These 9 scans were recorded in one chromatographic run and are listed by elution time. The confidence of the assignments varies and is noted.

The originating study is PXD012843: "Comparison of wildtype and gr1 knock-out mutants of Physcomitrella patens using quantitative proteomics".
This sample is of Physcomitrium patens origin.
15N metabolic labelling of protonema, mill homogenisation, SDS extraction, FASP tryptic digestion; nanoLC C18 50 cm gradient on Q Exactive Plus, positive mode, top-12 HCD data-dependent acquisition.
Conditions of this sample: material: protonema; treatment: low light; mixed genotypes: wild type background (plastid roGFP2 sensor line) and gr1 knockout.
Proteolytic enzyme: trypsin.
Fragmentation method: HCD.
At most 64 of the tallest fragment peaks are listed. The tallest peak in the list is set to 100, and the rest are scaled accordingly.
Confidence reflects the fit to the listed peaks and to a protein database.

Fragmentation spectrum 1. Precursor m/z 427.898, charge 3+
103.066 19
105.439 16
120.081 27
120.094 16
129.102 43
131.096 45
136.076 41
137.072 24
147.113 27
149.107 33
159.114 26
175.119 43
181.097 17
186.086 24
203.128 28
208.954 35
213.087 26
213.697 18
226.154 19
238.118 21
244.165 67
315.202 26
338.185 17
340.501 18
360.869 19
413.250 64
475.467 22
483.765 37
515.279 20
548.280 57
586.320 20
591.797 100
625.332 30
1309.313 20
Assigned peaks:
y1+ +K: 147.113
y2+ +P: 244.165
y3+ +A: 315.202
y5+ +AE: 515.279
y6+ +A: 586.320
b5+: 413.250
b7+ +PD: 625.332
y1-H2O+: 129.102
y2-H2O+: 226.154
Potential peptides:
1. KAAAAPDAAAEAPK	99%
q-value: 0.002
Cleavage: one end was not made by the enzyme

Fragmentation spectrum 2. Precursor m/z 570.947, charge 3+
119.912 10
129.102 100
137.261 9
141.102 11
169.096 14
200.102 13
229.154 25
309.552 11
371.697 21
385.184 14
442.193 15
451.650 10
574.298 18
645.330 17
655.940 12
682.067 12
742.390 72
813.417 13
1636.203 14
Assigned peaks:
y6+: 574.298
y7+ +A: 645.330
y8+ +P: 742.390
y8++: 371.697
y9+ +A: 813.417
b2+ +AQ: 200.102
b4+ +NA: 385.184
internal-AP-CO: 141.102
internal-AP: 169.096
internal-PTEN: 442.193
Potential peptides:
1. AQNAPTENAAPATSPGGR isolated at M+1	90%
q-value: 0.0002

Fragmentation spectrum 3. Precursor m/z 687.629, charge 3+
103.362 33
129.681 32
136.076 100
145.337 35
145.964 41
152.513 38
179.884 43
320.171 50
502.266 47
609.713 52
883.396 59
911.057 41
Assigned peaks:
y4+: 502.266
y5++ +H: 320.171
y7+ +DE: 883.396
Imm-Y: 136.076
Potential peptides:
1. GSEHNDEFYVDEHNNVR	60%

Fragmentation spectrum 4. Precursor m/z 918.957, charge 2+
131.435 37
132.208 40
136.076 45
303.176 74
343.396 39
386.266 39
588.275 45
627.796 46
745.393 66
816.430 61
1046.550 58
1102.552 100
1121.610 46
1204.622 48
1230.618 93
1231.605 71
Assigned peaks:
y2+ +QR: 303.176
y8+: 745.393
y9+ +A: 816.430
y13+: 1102.552
y15+ +GA: 1230.618
b7-H2O+: 588.275
Imm-Y: 136.076
Potential peptides:
1. VGYGGTAGAGTGAAGGGTAVQR isolated at M+1	60%

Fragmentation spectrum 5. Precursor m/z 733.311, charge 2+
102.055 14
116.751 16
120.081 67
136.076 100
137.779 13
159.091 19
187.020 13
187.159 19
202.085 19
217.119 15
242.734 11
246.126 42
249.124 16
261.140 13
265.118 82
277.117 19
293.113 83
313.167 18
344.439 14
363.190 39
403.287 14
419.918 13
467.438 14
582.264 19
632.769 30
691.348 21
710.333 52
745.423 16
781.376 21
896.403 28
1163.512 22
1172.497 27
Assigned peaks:
y3+ +SEK: 363.190
y6+ +PSY: 710.333
y7+ +A: 781.376
y8+ +D: 896.403
y10+ +FE: 1172.497
b2+ +YE: 293.113
a2+: 265.118
internal-EF-CO: 249.124
internal-EF: 277.117
Imm-E: 102.055
Imm-F: 120.081
Imm-Y: 136.076
Potential peptides:
1. YEFEDAPSYSEK isolated at M+1	80%

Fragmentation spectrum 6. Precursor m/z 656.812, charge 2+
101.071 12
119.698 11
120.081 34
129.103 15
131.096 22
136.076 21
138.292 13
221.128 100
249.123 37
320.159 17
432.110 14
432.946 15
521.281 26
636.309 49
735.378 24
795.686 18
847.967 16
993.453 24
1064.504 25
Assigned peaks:
y4+: 521.281
y5+ +N[Deamidated]: 636.309
y6+ +V: 735.378
y8+ +EE: 993.453
y9+ +A: 1064.504
b2+ +TF: 249.123
b3+ +A: 320.159
a2+: 221.128
Imm-Q: 101.071
Imm-F: 120.081
Potential peptides:
1. TFAEEVN[Deamidated]QAFR	98%
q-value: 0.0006

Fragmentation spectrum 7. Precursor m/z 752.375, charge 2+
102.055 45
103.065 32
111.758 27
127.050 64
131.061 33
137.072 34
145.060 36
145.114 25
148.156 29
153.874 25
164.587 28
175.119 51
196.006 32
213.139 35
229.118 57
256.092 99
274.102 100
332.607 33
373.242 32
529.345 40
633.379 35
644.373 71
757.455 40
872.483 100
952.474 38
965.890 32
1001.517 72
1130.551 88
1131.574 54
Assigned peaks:
y1+ +R: 175.119
y5+: 529.345
y6+ +D: 644.373
y7+ +I: 757.455
y8+ +D: 872.483
y9+ +E: 1001.517
y10+ +E: 1130.551
b2+ +GS: 145.060
b3+ +E: 274.102
b2-H2O+: 127.050
b3-H2O+: 256.092
internal-EV: 229.118
Imm-E: 102.055
Potential peptides:
1. GSEVEEDIDVALAR isolated at M+1	99%
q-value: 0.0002

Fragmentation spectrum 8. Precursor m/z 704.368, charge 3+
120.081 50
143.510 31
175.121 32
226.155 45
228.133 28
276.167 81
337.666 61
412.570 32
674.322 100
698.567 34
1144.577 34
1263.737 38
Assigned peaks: no assignments
Potential peptides: unidentified

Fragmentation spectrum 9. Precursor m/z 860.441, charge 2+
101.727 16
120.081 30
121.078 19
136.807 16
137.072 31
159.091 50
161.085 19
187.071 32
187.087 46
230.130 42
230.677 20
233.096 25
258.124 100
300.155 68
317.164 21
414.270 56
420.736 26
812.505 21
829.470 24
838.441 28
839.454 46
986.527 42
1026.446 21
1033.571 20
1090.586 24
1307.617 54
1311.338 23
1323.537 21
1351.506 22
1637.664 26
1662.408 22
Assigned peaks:
y9+: 829.470
y11+ +GF: 1033.571
y12+ +G: 1090.586
y14+ +GC[Carbamidomethyl]: 1307.617
b2+ +DA: 187.071
b3+ +I: 300.155
Imm-F: 120.081
Potential peptides:
1. DAILGC[Carbamidomethyl]GGFVEAGAALAK	90%
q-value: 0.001
Cleavage: one end was not made by the enzyme